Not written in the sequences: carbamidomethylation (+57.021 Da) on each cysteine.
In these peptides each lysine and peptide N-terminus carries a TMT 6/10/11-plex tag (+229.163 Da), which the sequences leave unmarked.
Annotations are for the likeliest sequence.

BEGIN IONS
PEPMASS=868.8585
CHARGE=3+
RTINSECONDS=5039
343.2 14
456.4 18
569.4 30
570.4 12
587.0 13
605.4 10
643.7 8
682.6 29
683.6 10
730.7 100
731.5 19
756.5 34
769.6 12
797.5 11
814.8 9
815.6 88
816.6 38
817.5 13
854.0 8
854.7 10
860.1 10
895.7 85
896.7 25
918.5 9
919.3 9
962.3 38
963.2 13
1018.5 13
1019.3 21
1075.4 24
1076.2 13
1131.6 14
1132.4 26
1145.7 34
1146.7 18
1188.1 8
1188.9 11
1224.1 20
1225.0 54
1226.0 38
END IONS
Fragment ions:
* 605.4 = y3
* 815.6 = y5
* 587.0 = y6(2+)
* 643.7 = y7(2+)
* 730.7 = y9(2+)
* 918.5 = y12(2+)
* 962.3 = y13(2+)
* 1018.5 = y14(2+)
* 1075.4 = y15(2+)
* 1131.6 = y16(2+)
* 343.2 = b1
* 456.4 = b2
* 569.4 = b3
* 682.6 = b4
* 769.6 = b5
* 1145.7 = b8
* 895.7 = b12(2+)
* 797.5 = y5-H2O
* 570.4 = b3+i
* 683.6 = b4+i
* 816.6 = y5+i
* 1146.7 = b8+i
Top candidate: LLLLSTCDSSLKPLTQK (99%)
Modified residues: only the fixed ones | Mass error: -0.1 ppm | Explained intensity: 65% | Observed mass: 2603.554 Da | Order not shown by the fragments: T6-D8, P13-L14, T15-K17

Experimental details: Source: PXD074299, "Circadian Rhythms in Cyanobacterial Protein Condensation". The biological source of the sample is Synechococcus elongatus PCC 7942 = FACHB-805. Experimental condition: strain: PCC 7942; time: dusk; extract: insoluble pellet fraction. Proteolysis was carried out with trypsin. Acquisition details: instrument Orbitrap Fusion Lumos, fragmentation CID. Fragment masses are of low resolution, good to about 0.5 m/z.